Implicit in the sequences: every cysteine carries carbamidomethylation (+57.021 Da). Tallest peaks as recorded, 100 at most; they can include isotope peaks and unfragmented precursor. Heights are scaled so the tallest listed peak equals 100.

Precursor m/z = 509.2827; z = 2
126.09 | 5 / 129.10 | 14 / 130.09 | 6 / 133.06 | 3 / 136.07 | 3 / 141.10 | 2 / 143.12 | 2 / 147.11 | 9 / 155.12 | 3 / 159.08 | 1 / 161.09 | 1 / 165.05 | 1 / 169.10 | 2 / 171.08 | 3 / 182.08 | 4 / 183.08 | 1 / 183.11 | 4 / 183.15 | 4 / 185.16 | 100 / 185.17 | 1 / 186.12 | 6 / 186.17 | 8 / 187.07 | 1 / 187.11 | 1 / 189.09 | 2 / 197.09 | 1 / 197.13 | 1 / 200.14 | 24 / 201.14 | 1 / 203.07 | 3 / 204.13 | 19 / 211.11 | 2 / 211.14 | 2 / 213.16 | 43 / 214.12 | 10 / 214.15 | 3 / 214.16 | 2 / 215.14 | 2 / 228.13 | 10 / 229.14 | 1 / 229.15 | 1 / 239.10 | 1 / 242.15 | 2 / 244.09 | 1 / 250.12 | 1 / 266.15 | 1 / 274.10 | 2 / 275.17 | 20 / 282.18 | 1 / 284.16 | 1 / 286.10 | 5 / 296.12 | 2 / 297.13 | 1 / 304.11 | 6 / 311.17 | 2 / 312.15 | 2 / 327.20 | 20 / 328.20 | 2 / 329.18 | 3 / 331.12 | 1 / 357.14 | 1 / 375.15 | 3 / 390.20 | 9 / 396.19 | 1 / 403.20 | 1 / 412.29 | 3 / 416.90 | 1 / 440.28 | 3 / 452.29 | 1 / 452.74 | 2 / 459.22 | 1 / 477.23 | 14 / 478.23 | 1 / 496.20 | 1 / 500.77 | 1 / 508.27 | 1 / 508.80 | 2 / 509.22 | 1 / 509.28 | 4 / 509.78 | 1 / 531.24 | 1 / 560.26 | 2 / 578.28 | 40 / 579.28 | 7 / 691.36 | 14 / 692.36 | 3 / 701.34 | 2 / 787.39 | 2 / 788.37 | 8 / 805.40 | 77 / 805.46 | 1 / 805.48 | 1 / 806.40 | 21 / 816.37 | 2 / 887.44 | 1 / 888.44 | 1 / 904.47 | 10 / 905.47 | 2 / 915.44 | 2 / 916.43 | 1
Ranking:
#1 IVNITSDAGK: 99%
Mods: none
Monoisotopic mass: 1016.5502 Da
Error: +0.6 ppm
Explained intensity: 89%
Bond coverage: 9 of 9
Protein match: Fatty acid synthase (Bm2014, A0A4E9F532)
Location: 1127-1136
Taxon: Brugia malayi
Measured neutral mass: 1016.551 Da
Cleavage: one end was not made by the enzyme
Stretches of unproven order: none
Assigned peaks:
y1-H2O 129.10
y1-NH3 130.09
y1 147.11
int DA-CO 159.08
int TS-CO 161.09
int TS-H2O 171.08
a2 185.16
y2-H2O 186.12
a2 13C 186.17
int DA 187.07
y2-NH3 187.11
int TS 189.09
int IT-H2O 197.13
int NI-CO 200.14
int NI-CO 13C 201.14
int SD 203.07
y2 204.13
b2 213.16
int VN 214.12
b2 13C 214.16
int IT 215.14
int NI 228.13
int NI 13C 229.14
int DAG 244.09
int SDA 274.10
y3 275.17
int TSD-H2O 286.10
int TSD 304.11
int NIT-H2O 311.17
b3 327.20
b3 13C 328.20
int NIT 329.18
int SDAG 331.12
int TSDA 375.15
y4 390.20
y8^2+ 403.20
a4 412.29
b4 440.28
y9^2+ 452.74
y5-H2O 459.22
y5 477.23
y5 13C 478.23
precursor-NH3^2+ 500.77
precursor^2+ 509.28
precursor^2+ 13C 509.78
y6-H2O 560.26
y6 578.28
y6 13C 579.28
y7 691.36
y7 13C 692.36
y8-H2O 787.39
y8-NH3 788.37
y8 805.40
y8 13C 806.40
y9-NH3 887.44
y9-NH3 13C 888.44
y9 904.47
y9 13C 905.47

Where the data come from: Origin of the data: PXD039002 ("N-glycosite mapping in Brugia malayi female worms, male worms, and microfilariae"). The origin of the sample is Brugia malayi. Sample details: material: whole worms; time: adult female; treatment: PNGase F deglycosylation in 18O water; extract: total tryptic peptides (no enrichment). The peptides result from digestion with trypsin. How were the spectra acquired? On Q Exactive, using HCD.